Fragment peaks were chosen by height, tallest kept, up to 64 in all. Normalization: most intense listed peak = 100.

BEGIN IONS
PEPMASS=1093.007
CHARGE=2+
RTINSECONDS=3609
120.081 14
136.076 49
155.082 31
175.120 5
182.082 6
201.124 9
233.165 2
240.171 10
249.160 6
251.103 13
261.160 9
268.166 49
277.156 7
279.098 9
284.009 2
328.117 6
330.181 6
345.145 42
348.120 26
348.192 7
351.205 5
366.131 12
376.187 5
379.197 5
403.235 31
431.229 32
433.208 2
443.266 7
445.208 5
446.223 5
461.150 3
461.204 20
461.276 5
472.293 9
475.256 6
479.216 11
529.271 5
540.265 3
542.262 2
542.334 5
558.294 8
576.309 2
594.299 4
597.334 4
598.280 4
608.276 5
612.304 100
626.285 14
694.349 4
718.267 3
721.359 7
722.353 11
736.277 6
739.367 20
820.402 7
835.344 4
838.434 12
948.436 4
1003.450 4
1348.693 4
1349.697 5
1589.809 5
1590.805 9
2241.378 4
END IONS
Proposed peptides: {"DYSLFLVDTEDFQPGLYY": 0.99}
Calculated monoisotopic mass: 2183.9939 Da | Intensity explained: 72% | From protein: Alsin (ALS2, Q96Q42) | Location: 620-637 | Protein's organism: Homo sapiens
Assignments: 182.082 y1, 345.145 y2, 612.304 y5, 279.098 b2, 366.131 b3, 479.216 b4, 626.285 b5, 739.367 b6, 838.434 b7, 348.120 b3-H2O, 461.204 b4-H2O, 608.276 b5-H2O, 721.359 b6-H2O, 251.103 a2, 155.082 internal PG, 201.124 internal SL, 233.165 internal LF-CO, 249.160 internal LY-CO, 261.160 internal LF, 268.166 internal PGL, 277.156 internal LY, 330.181 internal SLF-H2O, 348.192 internal SLF, 431.229 internal PGLY, 461.150 internal DTED, 461.276 internal SLFL, 475.256 internal FLVD, 120.081 immonium F, 136.076 immonium Y

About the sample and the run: Material from Homo sapiens was analysed. Fragment ions were generated by HCD.